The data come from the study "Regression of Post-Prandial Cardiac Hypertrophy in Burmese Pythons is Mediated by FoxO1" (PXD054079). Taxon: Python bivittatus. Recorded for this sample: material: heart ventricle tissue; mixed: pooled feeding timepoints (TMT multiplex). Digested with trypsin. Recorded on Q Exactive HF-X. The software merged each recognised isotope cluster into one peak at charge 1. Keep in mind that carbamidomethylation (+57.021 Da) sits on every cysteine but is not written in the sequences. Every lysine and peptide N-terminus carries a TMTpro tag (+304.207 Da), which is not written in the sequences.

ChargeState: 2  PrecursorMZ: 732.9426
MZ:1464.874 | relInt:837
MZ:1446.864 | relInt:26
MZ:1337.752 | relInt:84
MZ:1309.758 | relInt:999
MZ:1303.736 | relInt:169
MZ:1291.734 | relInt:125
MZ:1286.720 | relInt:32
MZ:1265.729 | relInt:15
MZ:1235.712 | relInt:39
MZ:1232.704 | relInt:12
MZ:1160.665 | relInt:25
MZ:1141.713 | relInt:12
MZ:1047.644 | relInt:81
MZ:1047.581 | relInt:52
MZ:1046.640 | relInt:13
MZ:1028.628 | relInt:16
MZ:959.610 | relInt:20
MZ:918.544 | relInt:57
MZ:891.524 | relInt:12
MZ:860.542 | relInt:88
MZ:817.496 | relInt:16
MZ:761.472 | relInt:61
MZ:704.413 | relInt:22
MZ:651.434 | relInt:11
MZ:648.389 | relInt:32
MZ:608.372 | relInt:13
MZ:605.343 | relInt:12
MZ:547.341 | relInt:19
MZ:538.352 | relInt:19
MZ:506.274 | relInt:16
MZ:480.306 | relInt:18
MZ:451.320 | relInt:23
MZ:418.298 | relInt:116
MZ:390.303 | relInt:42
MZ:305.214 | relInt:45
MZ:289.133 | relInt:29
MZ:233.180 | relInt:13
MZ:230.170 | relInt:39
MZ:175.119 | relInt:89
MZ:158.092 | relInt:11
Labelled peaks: 175.119 (y1); 506.274 (y4); 605.343 (y5); 704.413 (y6); 817.496 (y7); 918.544 (y8); 1047.581 (y9); 418.298 (b1); 547.341 (b2); 648.389 (b3); 761.472 (b4); 860.542 (b5); 959.610 (b6); 1046.640 (b7); 158.092 (y1-NH3); 289.133 (y2-NH3); 1028.628 (b7-H2O); 1141.713 (b8-H2O); 390.303 (a1); 1464.874 (precursor); 305.214 (tag ion)
Matches:
* LETLVVSLMR [0.99]
Elemental formula: C59[13C]7H118N14[15N]2O18S | Calculated monoisotopic mass: 1463.8706 Da | Backbone bonds with an ion: 8 of 9 | Precursor neutral mass: 1463.871 Da | Order not shown by the fragments: L8-M9